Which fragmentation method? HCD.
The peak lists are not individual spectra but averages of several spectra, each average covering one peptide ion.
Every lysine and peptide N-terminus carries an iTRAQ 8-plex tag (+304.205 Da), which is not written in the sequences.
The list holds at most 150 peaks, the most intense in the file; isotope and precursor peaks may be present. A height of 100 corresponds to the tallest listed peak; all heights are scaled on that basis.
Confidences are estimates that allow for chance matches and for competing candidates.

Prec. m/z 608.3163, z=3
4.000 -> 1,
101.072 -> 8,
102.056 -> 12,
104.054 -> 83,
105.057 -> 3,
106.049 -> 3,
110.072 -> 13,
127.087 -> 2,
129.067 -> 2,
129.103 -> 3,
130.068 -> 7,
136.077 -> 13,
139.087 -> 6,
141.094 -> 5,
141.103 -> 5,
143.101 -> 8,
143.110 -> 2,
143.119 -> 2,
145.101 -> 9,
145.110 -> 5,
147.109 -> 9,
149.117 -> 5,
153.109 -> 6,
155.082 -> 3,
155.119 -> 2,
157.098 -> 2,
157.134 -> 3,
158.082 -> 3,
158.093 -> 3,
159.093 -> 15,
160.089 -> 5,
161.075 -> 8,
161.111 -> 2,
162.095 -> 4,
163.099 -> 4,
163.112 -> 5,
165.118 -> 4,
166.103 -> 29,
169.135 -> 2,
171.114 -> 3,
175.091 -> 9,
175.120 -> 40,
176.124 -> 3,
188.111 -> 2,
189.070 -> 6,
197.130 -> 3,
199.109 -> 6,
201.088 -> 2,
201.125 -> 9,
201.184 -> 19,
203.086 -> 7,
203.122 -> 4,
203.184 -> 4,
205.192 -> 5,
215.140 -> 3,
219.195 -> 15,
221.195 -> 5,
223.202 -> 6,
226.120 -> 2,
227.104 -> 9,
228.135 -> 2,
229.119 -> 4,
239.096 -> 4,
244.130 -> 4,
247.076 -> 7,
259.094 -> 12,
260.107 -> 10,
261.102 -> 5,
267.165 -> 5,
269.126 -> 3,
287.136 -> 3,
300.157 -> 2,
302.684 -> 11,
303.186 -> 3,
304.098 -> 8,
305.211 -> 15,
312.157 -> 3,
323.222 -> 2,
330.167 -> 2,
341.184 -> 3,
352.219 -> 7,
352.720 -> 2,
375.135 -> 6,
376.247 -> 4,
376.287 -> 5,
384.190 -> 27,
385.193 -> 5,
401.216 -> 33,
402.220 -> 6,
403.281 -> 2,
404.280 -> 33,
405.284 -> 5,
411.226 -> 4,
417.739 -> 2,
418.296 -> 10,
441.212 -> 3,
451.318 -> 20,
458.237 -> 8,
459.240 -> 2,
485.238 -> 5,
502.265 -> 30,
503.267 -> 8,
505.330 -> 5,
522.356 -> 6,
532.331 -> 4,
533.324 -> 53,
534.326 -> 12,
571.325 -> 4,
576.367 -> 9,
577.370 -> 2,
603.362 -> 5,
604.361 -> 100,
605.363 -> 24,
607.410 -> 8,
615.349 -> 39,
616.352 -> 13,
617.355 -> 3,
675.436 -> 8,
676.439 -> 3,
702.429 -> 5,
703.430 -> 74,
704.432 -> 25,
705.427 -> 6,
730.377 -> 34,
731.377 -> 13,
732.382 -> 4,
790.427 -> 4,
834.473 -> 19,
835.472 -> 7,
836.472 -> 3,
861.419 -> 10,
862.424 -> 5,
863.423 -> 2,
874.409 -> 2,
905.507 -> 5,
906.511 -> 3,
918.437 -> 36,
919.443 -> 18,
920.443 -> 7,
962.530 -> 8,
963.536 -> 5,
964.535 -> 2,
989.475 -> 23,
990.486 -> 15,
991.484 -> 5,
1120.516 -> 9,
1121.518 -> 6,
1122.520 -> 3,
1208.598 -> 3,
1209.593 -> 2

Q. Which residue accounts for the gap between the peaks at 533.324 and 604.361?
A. The gap amounts to 71.037; the matching residue is alanine (A) at residue mass 71.037.

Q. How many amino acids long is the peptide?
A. Residues: 14.

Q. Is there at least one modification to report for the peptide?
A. Modifications to report: none.

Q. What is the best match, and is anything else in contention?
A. {"VEAVMAGMDITPER": "99%"}

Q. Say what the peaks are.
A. y1+ +R at 175.120; y3+ +PE at 401.216; y4+ +T at 502.265; y5+ +I at 615.349; y6+ +D at 730.377; y7+ +M at 861.419; y8+ +G at 918.437; y9+ +A at 989.475; y10+ +M at 1120.516; b1+ +V at 404.280; b2+ +E at 533.324; b3+ +A at 604.361; b4+ +V at 703.430; b5+ +M at 834.473; b6+ +A at 905.507; b7+ +G at 962.530; b9+ +MD at 1208.598; y1-NH3+ at 158.093; y2-NH3+ at 287.136; y3-NH3+ at 384.190; y4-NH3+ at 485.238; a1+ at 376.287; a2+ at 505.330; a3+ at 576.367; a4+ at 675.436; AG-CO internal at 101.072; AG internal at 129.067; AV-CO internal at 143.119; GM-CO internal at 161.075; AV internal at 171.114; MA-CO internal at 175.091; GM internal at 189.070; IT-H2O internal at 197.130; TP internal at 199.109; EA internal at 201.088; DI-CO internal at 201.125; MA internal at 203.086; IT internal at 215.140; PE internal at 227.104; DI internal at 229.119; MD internal at 247.076; MAG internal at 260.107; EAV internal at 300.157; GMD internal at 304.098; DIT-H2O internal at 312.157; DIT internal at 330.167; AGMD internal at 375.135; Imm-E at 102.056; Imm-M at 104.054; cleaved tag at 305.211; Imm-M 13C at 105.057; y1+ 13C at 176.124; y3-NH3+ 13C at 385.193; y3+ 13C at 402.220; b1+ 13C at 405.284; y4+ 13C at 503.267; b2+ 13C at 534.326; a3+ 13C at 577.370; b3+ 13C at 605.363; y5+ 13C at 616.352; y5+ 13C2 at 617.355; a4+ 13C at 676.439; b4+ 13C at 704.432; b4+ 13C2 at 705.427; y6+ 13C at 731.377; y6+ 13C2 at 732.382; b5+ 13C at 835.472; b5+ 13C2 at 836.472; y7+ 13C at 862.424; y7+ 13C2 at 863.423; b6+ 13C at 906.511; y8+ 13C at 919.443; y8+ 13C2 at 920.443; b7+ 13C at 963.536; b7+ 13C2 at 964.535; y9+ 13C at 990.486; y9+ 13C2 at 991.484; y10+ 13C at 1121.518; y10+ 13C2 at 1122.520; b9+ 13C at 1209.593

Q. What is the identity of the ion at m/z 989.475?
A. That's y9+ at m/z 989.475, in other words the last 9 residues (AGMDITPER), charge 1+.

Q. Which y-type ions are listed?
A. y1, y3, y4, y5, y6, y7, y8, y9 and y10.

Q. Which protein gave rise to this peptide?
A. Putative ABC transporter arginine-binding protein 2 (artI, P30859), residues 81 to 94.

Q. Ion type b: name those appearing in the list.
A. b1, b2, b3, b4, b5, b6, b7 and b9.